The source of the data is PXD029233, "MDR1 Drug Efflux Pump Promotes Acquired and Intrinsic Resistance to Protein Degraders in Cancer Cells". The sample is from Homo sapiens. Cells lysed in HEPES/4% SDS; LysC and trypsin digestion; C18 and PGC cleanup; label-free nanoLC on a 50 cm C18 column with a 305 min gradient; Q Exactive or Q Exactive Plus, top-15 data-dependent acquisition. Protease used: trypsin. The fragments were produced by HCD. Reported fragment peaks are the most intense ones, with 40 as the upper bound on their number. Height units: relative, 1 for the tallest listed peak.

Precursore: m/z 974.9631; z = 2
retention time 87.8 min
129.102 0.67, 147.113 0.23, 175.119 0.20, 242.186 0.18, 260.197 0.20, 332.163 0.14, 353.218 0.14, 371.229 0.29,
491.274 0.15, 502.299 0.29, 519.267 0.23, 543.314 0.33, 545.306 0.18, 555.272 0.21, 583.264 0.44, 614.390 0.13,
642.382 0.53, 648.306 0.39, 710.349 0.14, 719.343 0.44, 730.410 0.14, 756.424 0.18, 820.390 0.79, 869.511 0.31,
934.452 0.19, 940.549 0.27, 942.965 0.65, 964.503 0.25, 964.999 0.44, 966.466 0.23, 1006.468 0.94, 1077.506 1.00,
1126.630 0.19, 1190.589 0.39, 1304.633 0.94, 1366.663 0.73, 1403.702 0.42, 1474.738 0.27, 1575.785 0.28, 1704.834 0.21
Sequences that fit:
1. M(+15.99)ALNHPYFNDLDNQIK: high
Mods: oxidation on M1
Mass error: -1.7 ppm
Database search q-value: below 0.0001
Protein: Cyclin-dependent kinase 1 (CDK1, P06493)
Taxon: Homo sapiens
Measured neutral mass: 1947.912 Da
Fragment annotation:
* 129.102 = y1-18
* 147.113 = y1
* 242.186 = y2-18
* 260.197 = y2
* 332.163 = b3
* 371.229 = y3-17
* 502.299 = y4
* 519.267 = b5-64
* 555.272 = a5
* 583.264 = b5
* 730.410 = y6
* 942.965 = parent-64^2
* 1366.663 = y11